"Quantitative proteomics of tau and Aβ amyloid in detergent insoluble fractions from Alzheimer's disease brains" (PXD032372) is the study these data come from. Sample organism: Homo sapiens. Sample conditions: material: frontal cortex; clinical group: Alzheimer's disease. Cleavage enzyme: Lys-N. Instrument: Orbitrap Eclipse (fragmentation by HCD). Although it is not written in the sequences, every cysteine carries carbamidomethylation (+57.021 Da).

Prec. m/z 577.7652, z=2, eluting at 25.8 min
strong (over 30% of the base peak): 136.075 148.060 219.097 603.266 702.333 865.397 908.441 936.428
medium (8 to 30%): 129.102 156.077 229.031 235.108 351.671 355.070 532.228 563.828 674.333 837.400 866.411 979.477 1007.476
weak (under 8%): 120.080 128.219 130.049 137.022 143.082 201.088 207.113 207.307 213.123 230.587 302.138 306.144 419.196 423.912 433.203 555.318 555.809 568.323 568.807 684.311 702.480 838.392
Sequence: RCSQAVYAAE
How sure: near certain, 99%
Other candidates: none found
PTMs: only the fixed ones; Formula: C47H75N15O17S; Calculated monoisotopic mass: 1153.5186 Da; Precursor mass error: -2.4 ppm; Share of listed intensity explained: 76%; Bonds covered: 7 of 9; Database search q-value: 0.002; Precursor neutral mass: 1153.516 Da; Residues the ladder does not order: R1-C2, S3-Q4
Peak identities: 130.05 y(1)-H2O, 136.08 immonium Y, 143.08 AA internal, 148.06 y(1), 201.09 y(2)-H2O, 207.11 YA-CO internal, 219.10 y(2), 235.11 YA internal, 302.14 b(5) 2+, 306.14 YAA internal, 351.67 b(6) 2+, 433.20 b(7) 2+, 532.23 b(4), 603.27 b(5), 702.33 b(6), 837.40 a(7), 838.39 y(8), 865.40 b(7), 908.44 a(8), 936.43 b(8), 979.48 a(9), 1007.48 b(9)